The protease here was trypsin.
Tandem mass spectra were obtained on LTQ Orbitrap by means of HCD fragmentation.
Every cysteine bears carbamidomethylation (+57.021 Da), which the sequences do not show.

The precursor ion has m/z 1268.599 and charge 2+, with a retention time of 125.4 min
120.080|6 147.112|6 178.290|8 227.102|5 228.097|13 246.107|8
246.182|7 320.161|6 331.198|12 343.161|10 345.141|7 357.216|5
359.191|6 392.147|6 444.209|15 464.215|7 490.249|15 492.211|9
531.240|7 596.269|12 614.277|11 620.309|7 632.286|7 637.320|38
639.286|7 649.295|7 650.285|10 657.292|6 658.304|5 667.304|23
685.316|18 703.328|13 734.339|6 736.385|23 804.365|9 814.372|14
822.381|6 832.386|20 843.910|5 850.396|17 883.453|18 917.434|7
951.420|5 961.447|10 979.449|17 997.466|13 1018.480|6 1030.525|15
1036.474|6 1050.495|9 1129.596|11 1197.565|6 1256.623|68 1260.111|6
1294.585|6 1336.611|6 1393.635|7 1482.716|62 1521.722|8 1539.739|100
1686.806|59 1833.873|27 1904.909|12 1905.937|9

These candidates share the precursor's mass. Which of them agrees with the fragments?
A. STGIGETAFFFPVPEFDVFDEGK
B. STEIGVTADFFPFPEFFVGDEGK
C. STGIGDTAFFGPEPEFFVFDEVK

Answer: C
The counts of b and y ions that match are 3 for A, 1 for B and 22 for C.

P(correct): 0.99
Annotated peaks: 120.080 Imm-F | 147.112 y1 | 227.102 internal PE | 228.097 b3-H2O | 246.107 b3 | 246.182 y2 | 320.161 internal TAF | 331.198 a4 | 343.161 internal GIGD | 345.141 internal GDTA | 357.216 y3-H2O | 359.191 b4 | 392.147 internal FDE | 490.249 y4 | 531.240 b6 | 614.277 b7-H2O | 620.309 internal PEFFV | 632.286 b7 | 637.320 y5 | 685.316 b8-H2O | 703.328 b8 | 736.385 y6 | 832.386 b9-H2O | 843.910 y14++ | 850.396 b9 | 883.453 y7 | 917.434 y15++ | 979.449 b10-H2O | 997.466 b10 | 1030.525 y8 | 1036.474 b11-H2O | 1256.623 y10 | 1482.716 y12 | 1521.722 y13-H2O | 1539.739 y13 | 1686.806 y14 | 1833.873 y15 | 1904.909 y16